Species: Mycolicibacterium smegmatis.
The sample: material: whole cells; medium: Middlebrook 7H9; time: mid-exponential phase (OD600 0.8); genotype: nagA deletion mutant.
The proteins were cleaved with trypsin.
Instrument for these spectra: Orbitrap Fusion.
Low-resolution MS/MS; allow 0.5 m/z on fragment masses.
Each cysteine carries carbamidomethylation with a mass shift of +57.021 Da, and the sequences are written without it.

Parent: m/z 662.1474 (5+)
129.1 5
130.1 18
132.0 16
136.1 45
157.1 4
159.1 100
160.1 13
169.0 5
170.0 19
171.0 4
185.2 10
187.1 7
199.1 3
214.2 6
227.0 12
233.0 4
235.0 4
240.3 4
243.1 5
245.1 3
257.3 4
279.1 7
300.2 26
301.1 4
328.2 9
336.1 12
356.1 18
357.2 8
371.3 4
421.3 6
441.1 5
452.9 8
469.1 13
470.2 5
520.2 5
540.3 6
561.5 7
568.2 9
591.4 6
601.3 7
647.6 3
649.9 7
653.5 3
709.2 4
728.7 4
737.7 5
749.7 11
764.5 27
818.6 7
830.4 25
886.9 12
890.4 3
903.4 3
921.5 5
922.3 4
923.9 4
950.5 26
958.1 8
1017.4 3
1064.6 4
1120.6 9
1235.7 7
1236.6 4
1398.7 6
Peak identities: y1-17 (130.1); immonium Y (136.1); y3^2 (159.1); b2 (214.2); y3-17 (300.2); y6-17 (601.3); b7 (709.2); y8 (818.6); b17^2 (830.4); b18^2 (886.9); b20^2 or y20-18^2 (958.1)
Likeliest peptide: RGHSAAETIVAGHSVGEIAAYAIAGVISADDAVK
Certainty: 90%
Chemical formula: C143H232N42O48; Error: +0.1 ppm; Explained intensity: 40%; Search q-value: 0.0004; Neutral mass: 3305.701 Da; Stretches of unproven order: R1-G2, H3-E7, T8-E17, A19-V26, I27-D31, A32-K34